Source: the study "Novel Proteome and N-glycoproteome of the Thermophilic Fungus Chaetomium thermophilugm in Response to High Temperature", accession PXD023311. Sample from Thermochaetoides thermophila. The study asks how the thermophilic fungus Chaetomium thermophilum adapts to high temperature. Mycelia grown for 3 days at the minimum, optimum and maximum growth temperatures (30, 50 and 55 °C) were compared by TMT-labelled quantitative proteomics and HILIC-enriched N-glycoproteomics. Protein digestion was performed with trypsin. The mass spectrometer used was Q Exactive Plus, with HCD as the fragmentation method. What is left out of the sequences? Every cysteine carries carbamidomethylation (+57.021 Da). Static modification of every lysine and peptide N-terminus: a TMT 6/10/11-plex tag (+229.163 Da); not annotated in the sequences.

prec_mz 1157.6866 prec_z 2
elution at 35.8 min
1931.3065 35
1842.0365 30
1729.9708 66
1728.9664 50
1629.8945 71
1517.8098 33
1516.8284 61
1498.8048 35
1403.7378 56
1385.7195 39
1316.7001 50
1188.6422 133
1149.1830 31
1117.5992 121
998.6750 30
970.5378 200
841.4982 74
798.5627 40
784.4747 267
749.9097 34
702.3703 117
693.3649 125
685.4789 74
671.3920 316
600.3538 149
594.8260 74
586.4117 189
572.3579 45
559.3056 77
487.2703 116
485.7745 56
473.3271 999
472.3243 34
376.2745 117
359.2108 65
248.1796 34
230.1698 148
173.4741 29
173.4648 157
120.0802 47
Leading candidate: EQLAIGEFAQSLLVIPK - almost certain, 99%
Modifications: only the fixed ones
Molecular formula: C102[13C]8H182N22[15N]2O29
Backbone bonds with an ion: 16 of 16
Protein match: T-complex protein 1 subunit alpha (CTHT_0036130, G0S7A2)
Location: 442-458
Neutral mass: 2313.359 Da
Order taken from the database: none
Ions assigned: y1 at 376.2745, y2 at 473.3271, y3 at 586.4117, y4 at 685.4789, y5 at 798.5627, y7 at 998.6750, b1 at 359.2108, b2 at 487.2703, b3 at 600.3538, b4 at 671.3920, b5 at 784.4747, b6 at 841.4982, b7 at 970.5378, b8 at 1117.5992, b9 at 1188.6422, b10 at 1316.7001, b11 at 1403.7378, b12 at 1516.8284, b13 at 1629.8945, b14 at 1728.9664, b15 at 1842.0365, b11-H2O at 1385.7195, b12-H2O at 1498.8048, a3 at 572.3579, precursor-NH3^2 at 1149.1830, F immonium at 120.0802, cleaved tag at 230.1698, b14 13C at 1729.9708